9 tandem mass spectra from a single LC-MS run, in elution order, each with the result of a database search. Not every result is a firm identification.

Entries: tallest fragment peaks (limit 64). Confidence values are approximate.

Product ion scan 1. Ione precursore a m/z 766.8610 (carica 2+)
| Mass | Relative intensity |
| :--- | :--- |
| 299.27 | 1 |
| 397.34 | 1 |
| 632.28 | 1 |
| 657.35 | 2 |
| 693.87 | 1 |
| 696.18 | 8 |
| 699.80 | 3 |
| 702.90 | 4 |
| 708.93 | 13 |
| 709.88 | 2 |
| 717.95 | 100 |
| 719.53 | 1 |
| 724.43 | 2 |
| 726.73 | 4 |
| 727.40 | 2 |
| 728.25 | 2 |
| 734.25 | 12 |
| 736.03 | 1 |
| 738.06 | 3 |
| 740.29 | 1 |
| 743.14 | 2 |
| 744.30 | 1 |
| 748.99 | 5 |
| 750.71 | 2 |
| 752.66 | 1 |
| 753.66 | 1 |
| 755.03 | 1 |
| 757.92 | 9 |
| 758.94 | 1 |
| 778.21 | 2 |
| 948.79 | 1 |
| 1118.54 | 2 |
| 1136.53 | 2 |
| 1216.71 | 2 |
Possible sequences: {"[+229.1629]-S[+79.9663]PSSSTGSIASSR": 0.55}
Peak labels: 778.21 [y8+], 1136.53 [y12+], 657.35 [b5-H3PO4+], 738.06 [b5-NH3+], 717.95 [p-H3PO4++], 757.92 [p-H2O++]

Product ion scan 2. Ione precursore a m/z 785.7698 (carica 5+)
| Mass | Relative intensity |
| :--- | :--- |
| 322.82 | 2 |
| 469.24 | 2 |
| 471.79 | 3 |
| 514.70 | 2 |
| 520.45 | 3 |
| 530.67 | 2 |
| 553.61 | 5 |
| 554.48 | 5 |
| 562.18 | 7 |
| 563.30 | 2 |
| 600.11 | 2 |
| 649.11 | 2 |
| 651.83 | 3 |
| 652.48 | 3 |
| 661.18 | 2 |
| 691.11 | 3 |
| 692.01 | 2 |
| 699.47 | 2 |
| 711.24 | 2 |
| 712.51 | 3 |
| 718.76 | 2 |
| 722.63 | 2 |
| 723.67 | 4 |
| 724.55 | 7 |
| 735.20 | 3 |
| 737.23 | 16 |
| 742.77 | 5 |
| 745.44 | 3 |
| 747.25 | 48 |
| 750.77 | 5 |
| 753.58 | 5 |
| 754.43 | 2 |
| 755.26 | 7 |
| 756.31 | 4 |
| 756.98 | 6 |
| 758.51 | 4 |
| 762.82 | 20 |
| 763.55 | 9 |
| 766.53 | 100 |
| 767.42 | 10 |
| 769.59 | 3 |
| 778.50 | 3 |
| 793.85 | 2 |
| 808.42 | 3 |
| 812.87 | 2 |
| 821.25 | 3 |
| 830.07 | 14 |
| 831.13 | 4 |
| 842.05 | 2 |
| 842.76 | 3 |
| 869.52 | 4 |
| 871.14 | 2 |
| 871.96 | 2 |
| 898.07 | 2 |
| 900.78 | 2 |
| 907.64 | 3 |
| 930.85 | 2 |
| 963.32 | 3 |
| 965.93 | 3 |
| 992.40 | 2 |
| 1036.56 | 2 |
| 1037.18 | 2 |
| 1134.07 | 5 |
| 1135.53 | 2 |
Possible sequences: {"[+229.1629]-K[+229.1629]GS[+79.9663]LDS[+79.9663]DNDDEK[+229.1629]DPQHSSNATHHADK[+229.1629]": 0.55, "[+229.1629]-K[+229.1629]GS[+79.9663]LDSDNDDEK[+229.1629]DPQHS[+79.9663]SNATHHADK[+229.1629]": 0.10, "[+229.1629]-K[+229.1629]GS[+79.9663]LDSDNDDEK[+229.1629]DPQHSS[+79.9663]NATHHADK[+229.1629]": 0.10, "[+229.1629]-K[+229.1629]GSLDS[+79.9663]DNDDEK[+229.1629]DPQHS[+79.9663]SNATHHADK[+229.1629]": 0.05}
The fragments leave the site open.
From protein: Anion exchange protein (Slc4a4, E9Q8N8)
Species: Mus musculus
Peak labels (first sequence): 699.47 [y4+], 830.07 [y13++], 766.53 [p-H3PO4^5]

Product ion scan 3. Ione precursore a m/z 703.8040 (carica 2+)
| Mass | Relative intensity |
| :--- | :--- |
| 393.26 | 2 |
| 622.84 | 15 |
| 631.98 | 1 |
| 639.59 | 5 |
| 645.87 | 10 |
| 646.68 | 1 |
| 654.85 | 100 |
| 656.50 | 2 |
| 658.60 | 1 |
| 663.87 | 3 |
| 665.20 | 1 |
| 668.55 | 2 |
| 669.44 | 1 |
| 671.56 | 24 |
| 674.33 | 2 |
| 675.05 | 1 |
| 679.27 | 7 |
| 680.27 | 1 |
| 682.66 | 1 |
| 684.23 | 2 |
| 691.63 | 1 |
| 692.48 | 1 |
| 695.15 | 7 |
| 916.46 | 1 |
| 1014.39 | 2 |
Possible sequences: {"[+229.1629]-GLNSS[+79.9663]MDM[+15.9949]AR": 0.30, "[+229.1629]-GLNS[+79.9663]SMDM[+15.9949]AR": 0.30}
The fragments leave the site open.
Peak labels (first sequence): 393.26 [y3+], 916.46 [b7-H3PO4+], 654.85 [p-H3PO4++]

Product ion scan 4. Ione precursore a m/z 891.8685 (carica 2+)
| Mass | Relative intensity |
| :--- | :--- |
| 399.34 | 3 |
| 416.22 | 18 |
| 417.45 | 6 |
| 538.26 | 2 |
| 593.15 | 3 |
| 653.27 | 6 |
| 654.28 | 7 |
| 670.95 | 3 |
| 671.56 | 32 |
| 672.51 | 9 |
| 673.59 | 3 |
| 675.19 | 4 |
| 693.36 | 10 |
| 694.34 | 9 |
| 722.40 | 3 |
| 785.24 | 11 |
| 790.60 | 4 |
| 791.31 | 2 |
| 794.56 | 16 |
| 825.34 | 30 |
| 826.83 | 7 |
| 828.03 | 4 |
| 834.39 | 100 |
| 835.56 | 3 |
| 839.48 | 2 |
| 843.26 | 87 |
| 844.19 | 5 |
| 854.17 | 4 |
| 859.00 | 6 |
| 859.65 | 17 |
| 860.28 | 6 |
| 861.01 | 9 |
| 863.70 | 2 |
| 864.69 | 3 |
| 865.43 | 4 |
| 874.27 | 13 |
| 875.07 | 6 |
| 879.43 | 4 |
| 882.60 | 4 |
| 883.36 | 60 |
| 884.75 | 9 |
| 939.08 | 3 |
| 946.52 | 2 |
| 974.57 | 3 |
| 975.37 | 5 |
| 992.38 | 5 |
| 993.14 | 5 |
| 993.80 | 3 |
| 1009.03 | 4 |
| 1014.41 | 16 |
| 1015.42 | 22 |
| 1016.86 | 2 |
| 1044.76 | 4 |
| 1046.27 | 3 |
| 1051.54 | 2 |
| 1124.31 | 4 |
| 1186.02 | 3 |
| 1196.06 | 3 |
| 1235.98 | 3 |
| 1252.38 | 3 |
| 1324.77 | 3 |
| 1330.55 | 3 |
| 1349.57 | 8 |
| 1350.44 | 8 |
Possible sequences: {"[+229.1629]-SGYSS[+79.9663]PGS[+79.9663]PGTPGSR": 0.60, "[+229.1629]-SGYS[+79.9663]SPGS[+79.9663]PGTPGSR": 0.25}
The fragments leave the site open.
From protein: Microtubule-associated protein tau (Mapt, P10637)
Species: Mus musculus
Peak labels (first sequence): 416.22 [y4+], 671.56 [y7+], 992.38 [y10+], 791.31 [b5+], 653.27 [y7-H2O+], 654.28 [y7-NH3+], 975.37 [y10-NH3+], 693.36 [b5-H3PO4+], 1014.41 [b8-H3PO4+], 1349.57 [b11-H2O+], 860.28 [a6+], 843.26 [p-H3PO4++], 672.51 [y7+ isotope]

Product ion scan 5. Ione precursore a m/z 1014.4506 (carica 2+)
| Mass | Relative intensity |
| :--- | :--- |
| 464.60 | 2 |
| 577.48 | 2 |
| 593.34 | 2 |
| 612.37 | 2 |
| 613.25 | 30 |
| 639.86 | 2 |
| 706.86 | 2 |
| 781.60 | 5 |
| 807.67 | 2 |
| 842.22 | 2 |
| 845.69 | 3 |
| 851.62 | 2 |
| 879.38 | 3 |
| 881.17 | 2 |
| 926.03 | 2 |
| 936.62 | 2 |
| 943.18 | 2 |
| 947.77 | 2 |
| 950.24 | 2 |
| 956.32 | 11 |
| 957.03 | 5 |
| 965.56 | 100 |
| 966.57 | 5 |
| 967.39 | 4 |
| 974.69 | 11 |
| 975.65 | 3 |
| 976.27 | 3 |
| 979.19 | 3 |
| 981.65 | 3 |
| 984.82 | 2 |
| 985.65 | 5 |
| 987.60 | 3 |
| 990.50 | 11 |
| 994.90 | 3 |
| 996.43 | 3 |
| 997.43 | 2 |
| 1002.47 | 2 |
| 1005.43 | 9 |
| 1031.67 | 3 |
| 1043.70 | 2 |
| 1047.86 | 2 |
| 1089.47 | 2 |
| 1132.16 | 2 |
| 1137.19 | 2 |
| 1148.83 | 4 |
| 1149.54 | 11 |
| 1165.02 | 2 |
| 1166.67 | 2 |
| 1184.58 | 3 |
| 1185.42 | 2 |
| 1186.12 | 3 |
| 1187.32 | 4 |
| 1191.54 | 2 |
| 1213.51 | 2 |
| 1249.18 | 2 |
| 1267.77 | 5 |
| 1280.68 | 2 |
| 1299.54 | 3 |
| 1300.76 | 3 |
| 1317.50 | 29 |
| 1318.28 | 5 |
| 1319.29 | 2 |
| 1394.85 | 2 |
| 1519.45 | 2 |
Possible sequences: {"[+229.1629]-ENAS[+79.9663]PAPGTTAEEAMSR": 0.90}
Theoretical neutral mass: 2026.8870 Da
Cleavages seen: 3 of 16
From protein: Large proline-rich protein BAG6 (Bag6, Q9Z1R2)
Species: Mus musculus
Peak labels: 1149.54 [y11+], 1317.50 [y13+], 879.38 [b6+], 976.27 [b7+], 1299.54 [y13-H2O+], 613.25 [b4-H3PO4+], 781.60 [b6-H3PO4+], 965.56 [p-H3PO4++], 1005.43 [p-H2O++]

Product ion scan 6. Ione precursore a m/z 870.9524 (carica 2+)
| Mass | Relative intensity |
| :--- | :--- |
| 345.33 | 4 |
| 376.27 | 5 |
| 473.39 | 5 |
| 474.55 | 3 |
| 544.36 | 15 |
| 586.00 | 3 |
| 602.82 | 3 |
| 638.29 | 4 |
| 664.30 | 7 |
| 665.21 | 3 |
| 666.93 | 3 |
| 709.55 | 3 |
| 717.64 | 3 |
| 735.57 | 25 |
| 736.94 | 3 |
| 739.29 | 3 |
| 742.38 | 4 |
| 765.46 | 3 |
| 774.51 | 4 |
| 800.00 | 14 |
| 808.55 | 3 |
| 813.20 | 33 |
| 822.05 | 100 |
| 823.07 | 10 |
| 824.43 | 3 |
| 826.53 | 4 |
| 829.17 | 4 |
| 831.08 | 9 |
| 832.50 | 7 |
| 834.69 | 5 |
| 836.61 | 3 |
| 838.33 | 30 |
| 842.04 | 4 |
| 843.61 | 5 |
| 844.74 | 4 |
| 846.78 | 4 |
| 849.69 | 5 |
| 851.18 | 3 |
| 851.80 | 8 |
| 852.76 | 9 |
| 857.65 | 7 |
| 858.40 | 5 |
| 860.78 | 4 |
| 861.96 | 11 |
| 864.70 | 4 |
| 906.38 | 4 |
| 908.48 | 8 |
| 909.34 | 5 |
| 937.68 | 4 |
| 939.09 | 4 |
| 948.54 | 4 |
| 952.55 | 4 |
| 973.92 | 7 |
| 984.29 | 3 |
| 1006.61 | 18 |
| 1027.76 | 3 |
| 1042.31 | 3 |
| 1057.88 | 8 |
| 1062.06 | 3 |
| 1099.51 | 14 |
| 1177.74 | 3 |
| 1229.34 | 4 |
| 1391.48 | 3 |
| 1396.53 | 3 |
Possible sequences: {"[+229.1629]-DFATAPPTS[+79.9663]PAK[+229.1629]": 0.90, "[+229.1629]-DFATAPPT[+79.9663]SPAK[+229.1629]": 0.10}
The fragments leave the site open.
Theoretical neutral mass: 1739.8901 Da
Cleavages seen: 6 of 11
From protein: Autophagy-related protein 2 homolog B (Atg2b, Q80XK6)
Species: Mus musculus
Peak labels (first sequence): 376.27 [y1+], 544.36 [y3+], 1006.61 [y7+], 345.33 [b1+], 664.30 [b4+], 735.57 [b5+], 832.50 [b6+], 908.48 [y7-H3PO4+], 1099.51 [b9-H3PO4+], 822.05 [p-H3PO4++], 861.96 [p-H2O++], 665.21 [b4+ isotope]

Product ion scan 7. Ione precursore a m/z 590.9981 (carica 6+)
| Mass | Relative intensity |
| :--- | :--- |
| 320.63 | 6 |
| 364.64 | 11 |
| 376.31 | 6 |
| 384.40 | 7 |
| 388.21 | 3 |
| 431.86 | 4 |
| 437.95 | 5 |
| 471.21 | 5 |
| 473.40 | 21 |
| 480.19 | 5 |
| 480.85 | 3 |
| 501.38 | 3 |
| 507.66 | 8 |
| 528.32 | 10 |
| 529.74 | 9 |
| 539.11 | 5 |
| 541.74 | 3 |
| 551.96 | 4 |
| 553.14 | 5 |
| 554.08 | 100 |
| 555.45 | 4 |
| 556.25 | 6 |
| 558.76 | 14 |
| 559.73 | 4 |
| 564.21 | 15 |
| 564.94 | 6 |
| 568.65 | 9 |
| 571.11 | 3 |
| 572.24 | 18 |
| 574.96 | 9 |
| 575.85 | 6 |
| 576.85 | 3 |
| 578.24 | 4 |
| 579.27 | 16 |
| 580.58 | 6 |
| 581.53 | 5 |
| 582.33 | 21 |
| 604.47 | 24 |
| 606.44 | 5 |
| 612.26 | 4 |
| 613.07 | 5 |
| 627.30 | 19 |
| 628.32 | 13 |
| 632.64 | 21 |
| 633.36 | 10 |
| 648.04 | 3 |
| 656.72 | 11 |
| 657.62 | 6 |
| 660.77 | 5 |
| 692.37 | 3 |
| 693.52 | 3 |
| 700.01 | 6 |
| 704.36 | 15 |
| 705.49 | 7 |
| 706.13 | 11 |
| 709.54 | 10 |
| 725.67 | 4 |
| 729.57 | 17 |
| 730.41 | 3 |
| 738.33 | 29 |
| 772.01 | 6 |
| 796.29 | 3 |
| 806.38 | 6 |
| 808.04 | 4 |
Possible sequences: {"[+229.1629]-AAVGVTGNDITTPPNK[+229.1629]EPPPS[+79.9663]PEK[+229.1629]K[+229.1629]": 0.85, "[+229.1629]-AAVGVTGNDITT[+79.9663]PPNK[+229.1629]EPPPSPEK[+229.1629]K[+229.1629]": 0.10}
The fragments leave the site open.
Theoretical neutral mass: 3539.9412 Da
Cleavages seen: 5 of 24
From protein: Microtubule-associated protein 4 (Map4, P27546)
Species: Mus musculus
Peak labels (first sequence): 376.31 [y1+], 709.54 [y8++], 738.33 [y13+++], 528.32 [b4+], 627.30 [b5+], 574.96 [p-H3PO4^6]

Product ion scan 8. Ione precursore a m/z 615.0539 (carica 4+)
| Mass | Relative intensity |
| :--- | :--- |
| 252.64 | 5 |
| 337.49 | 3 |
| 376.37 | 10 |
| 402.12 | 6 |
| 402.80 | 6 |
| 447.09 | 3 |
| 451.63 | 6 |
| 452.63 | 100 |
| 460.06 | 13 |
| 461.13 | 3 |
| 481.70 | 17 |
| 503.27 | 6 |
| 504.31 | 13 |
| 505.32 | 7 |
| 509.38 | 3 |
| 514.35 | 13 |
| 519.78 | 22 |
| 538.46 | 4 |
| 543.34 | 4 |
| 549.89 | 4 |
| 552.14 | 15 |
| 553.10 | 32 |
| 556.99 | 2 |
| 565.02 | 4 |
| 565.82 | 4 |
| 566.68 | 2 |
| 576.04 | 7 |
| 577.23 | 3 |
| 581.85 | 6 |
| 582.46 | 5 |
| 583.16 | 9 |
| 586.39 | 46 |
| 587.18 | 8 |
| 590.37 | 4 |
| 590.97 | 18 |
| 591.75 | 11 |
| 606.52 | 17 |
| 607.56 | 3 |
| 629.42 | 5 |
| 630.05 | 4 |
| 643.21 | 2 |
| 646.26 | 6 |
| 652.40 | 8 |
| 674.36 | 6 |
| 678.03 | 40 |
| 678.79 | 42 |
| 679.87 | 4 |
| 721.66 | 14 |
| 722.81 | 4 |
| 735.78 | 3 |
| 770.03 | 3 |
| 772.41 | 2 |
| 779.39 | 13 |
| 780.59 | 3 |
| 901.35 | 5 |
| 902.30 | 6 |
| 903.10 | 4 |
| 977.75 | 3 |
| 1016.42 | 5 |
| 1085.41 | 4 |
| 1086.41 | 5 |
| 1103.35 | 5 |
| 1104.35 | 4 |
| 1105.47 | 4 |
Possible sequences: {"[+229.1629]-FDS[+79.9663]LEDSPEEREPLQK[+229.1629]": 0.99}
Theoretical neutral mass: 2456.1878 Da
Cleavages seen: 7 of 15
From protein: Succinate dehydrogenase assembly factor 4, mitochondrial (Sdhaf4, Q8BTE0)
Species: Mus musculus
Peak labels: 376.37 [y1+], 504.31 [y2+], 629.42 [y8++], 678.03 [y9++], 452.63 [y9+++], 721.66 [y10++], 481.70 [y10+++], 779.39 [y11++], 519.78 [y11+++], 772.41 [b4+], 901.35 [b5+], 1016.42 [b6+], 1103.35 [b7+], 674.36 [b4-H3PO4+], 1085.41 [b7-H2O+], 552.14 [b8-H3PO4++ or b7++], 590.97 [p-H3PO4++++], 1104.35 [b7+ isotope]

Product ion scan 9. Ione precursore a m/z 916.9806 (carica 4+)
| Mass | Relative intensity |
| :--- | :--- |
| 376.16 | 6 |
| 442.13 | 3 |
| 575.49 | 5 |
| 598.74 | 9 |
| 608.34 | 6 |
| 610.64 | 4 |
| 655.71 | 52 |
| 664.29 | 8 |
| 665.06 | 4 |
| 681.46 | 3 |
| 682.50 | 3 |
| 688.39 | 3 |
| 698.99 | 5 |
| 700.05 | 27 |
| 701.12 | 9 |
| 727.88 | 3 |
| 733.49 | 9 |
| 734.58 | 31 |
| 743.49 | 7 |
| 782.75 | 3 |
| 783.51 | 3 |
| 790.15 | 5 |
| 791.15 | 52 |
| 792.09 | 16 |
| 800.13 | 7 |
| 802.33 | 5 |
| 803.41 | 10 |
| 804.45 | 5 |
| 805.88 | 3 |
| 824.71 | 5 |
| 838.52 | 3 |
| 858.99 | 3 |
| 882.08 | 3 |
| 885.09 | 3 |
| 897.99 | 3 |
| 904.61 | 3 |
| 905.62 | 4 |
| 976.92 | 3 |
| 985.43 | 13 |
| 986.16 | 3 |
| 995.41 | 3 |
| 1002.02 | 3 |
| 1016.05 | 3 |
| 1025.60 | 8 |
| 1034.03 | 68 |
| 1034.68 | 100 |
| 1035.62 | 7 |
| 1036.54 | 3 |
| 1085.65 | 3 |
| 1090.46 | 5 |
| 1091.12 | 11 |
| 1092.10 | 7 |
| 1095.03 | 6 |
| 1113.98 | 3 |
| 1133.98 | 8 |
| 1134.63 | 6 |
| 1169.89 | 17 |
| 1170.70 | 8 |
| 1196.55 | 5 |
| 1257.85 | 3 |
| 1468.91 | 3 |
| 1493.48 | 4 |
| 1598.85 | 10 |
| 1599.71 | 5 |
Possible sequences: {"[+229.1629]-VAPLATTEDSLASIPFIDEPTS[+79.9663]PSIDLQAK[+229.1629]": 0.70, "[+229.1629]-VAPLATTEDSLASIPFIDEPTSPS[+79.9663]IDLQAK[+229.1629]": 0.10, "[+229.1629]-VAPLATTEDSLASIPFIDEPT[+79.9663]SPSIDLQAK[+229.1629]": 0.10}
The fragments leave the site open.
From protein: Rho GTPase-activating protein 23 (Arhgap23, Q69ZH9)
Species: Mus musculus
Peak labels (first sequence): 376.16 [y1+], 575.49 [y3+], 688.39 [y4+], 803.41 [y5+], 733.49 [y11++], 1034.03 [y16++], 1090.46 [y17++], 1133.98 [y18++], 1169.89 [y19++], 681.46 [b5+], 700.05 [b12++], 1598.85 [b14+], 1196.55 [b10-H2O+], 664.29 [b11++ or b5-NH3+], 804.45 [y5+ isotope], 1599.71 [b14+ isotope]

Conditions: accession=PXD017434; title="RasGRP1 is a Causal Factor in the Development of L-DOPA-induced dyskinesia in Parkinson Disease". The specimen is from Mus musculus. The study asks how striatal RasGRP1 contributes to L-DOPA-induced dyskinesia in a 6-hydroxydopamine lesioned mouse model of Parkinson disease. Striatum from wild type and RasGRP1 knockout mice treated with L-DOPA was analysed by TMT-labelled phosphoproteomics, with both genotypes multiplexed in each plex. Experimental condition: material: striatum; treatment: L-DOPA; extract: phosphopeptide enrichment (Fe-NTA). The protease used was trypsin. Recorded with CID fragmentation (instrument: Orbitrap Fusion). Expect fragment mass errors of up to 0.5 m/z.